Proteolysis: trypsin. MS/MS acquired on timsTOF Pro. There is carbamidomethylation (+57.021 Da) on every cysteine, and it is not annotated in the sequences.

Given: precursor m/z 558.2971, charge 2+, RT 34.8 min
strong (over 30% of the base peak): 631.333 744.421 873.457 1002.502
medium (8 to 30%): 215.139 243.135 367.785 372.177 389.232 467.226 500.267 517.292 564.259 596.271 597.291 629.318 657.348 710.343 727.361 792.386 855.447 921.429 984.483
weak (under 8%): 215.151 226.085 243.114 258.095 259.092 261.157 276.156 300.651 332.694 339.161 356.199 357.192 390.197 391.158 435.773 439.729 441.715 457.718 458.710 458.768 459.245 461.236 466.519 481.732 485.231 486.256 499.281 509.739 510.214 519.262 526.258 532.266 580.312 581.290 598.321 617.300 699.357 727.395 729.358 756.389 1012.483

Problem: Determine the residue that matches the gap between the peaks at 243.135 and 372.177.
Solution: A residue mass of 129.043, that of glutamate (E), matches the observed gap of 129.042.

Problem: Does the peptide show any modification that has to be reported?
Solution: No modifications to list.

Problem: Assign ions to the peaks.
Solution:
- y2 +EK, 276.156
- y3 +L, 389.232
- y4 +Q, 517.292
- y5 +N, 631.333
- y6 +L, 744.421
- y7 +E, 873.457
- y8 +E, 1002.502
- b2 +LE, 243.135
- b3 +E, 372.177
- b6 +LNQ, 727.361
- y4-H2O, 499.281
- y4-NH3, 500.267
- y6-NH3, 727.395
- y7-H2O, 855.447
- y8-H2O, 984.483
- b5-H2O, 581.290
- b6-NH3, 710.343
- a2, 215.139
- a6, 699.357
- internal EE, 259.092
- internal ELNQ, 485.231

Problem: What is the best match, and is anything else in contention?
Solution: {"LEELNQLEK": 0.99}
Probably co-isolated: VPEYPDELR, charge 2, m/z 559.27; its peaks: y4 532.266, y5 629.318, y6 792.386, y7 921.429